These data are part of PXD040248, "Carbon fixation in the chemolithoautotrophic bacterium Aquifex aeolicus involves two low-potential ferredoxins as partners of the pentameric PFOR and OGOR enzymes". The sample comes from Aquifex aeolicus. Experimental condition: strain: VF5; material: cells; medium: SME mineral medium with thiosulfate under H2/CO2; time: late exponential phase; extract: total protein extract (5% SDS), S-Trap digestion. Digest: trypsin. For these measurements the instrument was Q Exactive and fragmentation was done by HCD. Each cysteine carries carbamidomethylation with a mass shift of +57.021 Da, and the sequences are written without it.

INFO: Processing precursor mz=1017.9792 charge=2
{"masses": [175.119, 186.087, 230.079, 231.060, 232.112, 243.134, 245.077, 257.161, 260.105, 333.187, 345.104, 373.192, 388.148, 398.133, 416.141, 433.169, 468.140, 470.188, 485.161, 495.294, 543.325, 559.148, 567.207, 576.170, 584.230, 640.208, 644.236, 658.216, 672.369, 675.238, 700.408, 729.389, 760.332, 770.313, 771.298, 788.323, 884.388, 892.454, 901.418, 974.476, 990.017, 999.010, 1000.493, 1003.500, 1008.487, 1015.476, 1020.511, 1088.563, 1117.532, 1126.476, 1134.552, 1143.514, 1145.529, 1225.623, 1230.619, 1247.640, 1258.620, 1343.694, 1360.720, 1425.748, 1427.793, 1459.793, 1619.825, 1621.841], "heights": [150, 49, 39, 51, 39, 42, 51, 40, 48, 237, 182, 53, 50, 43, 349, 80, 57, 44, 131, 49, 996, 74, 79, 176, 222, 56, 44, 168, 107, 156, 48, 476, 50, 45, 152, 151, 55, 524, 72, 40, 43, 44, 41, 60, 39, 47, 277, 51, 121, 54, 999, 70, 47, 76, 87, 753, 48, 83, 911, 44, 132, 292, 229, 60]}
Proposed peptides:
1. DDNACVLLNQYGEPLGTR (prob. 99%)
Formula: C85H135N25O31S
Calculated mass: 2033.9477 Da
Mass error: -1.9 ppm
Share of listed intensity explained: 83%
Bonds covered: 14 of 17
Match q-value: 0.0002
Source protein: Large ribosomal subunit protein uL14 (rplN, O67570)
Location: 79-96
Protein's organism: Aquifex aeolicus
Measured neutral mass: 2033.944 Da
Ion assignments: 175.119 y1, 333.187 y3, 543.325 y5, 672.369 y6, 729.389 y7, 892.454 y8, 1020.511 y9, 1134.552 y10, 1247.640 y11, 1360.720 y12, 1459.793 y13, 1619.825 y14, 231.060 b2, 345.104 b3, 416.141 b4, 576.170 b5, 675.238 b6, 788.323 b7, 901.418 b8, 1143.514 b10, 1117.532 y10-17, 1230.619 y11-17, 1343.694 y12-17, 398.133 b4-18, 559.148 b5-17, 658.216 b6-17, 770.313 b7-18, 771.298 b7-17, 884.388 b8-17, 1126.476 b10-17, 388.148 a4, 760.332 a7, 186.087 int(NA), 230.079 int(DN), 232.112 int(CV-28), 260.105 int(CV), 373.192 int(CVL)